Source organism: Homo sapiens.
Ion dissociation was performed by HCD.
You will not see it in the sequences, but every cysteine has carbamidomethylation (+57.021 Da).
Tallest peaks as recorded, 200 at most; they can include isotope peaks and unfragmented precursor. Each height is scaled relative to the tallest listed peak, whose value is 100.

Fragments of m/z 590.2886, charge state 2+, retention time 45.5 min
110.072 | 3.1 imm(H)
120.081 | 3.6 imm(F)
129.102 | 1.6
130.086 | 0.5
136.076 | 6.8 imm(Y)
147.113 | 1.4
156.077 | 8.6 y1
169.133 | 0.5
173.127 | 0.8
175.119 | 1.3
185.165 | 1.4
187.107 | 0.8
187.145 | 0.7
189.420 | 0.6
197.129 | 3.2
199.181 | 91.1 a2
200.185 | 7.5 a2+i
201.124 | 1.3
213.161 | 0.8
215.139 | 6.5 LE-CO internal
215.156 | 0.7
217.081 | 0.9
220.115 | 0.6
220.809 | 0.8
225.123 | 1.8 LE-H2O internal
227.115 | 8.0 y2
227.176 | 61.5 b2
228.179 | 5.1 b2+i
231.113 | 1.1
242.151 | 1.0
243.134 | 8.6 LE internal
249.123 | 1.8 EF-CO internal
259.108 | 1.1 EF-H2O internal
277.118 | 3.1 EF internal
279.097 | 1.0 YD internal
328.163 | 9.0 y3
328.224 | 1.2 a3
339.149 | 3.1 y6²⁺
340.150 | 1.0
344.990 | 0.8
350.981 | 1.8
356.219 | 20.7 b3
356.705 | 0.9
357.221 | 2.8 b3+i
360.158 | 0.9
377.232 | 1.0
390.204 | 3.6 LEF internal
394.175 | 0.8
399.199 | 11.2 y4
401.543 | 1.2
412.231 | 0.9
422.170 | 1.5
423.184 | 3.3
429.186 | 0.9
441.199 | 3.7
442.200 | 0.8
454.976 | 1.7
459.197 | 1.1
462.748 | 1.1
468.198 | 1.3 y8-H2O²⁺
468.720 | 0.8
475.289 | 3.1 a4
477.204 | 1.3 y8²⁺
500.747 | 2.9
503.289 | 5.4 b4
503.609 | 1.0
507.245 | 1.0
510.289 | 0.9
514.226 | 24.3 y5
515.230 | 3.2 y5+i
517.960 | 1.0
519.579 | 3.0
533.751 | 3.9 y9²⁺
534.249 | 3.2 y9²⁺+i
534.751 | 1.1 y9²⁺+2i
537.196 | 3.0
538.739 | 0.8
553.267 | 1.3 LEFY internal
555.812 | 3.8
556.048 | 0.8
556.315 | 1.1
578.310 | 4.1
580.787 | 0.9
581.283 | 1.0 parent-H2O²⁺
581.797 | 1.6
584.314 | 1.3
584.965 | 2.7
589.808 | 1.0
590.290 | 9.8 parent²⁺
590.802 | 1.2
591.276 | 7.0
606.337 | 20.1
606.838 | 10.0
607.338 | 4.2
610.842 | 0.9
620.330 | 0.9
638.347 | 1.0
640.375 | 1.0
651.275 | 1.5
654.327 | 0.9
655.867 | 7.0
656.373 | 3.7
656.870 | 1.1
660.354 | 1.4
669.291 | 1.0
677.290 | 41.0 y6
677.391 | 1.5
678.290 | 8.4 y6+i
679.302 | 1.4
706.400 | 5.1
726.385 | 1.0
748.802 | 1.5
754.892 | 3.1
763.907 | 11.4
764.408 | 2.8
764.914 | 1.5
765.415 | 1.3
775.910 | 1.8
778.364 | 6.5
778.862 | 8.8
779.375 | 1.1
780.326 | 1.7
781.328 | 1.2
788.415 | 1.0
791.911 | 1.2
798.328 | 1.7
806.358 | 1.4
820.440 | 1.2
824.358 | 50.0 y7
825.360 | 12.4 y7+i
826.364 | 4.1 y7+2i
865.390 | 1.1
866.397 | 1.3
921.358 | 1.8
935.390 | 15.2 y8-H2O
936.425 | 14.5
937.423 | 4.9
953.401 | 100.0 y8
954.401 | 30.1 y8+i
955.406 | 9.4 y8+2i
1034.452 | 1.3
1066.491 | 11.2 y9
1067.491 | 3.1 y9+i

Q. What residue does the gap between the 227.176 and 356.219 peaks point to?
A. Delta = 129.043; match: glutamate (E) (residue mass 129.043).

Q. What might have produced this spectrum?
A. LLEFYDATAH
Probability: 0.99

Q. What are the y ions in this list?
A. y1, y2, y3, y4, y5, y6, y7, y8 and y9.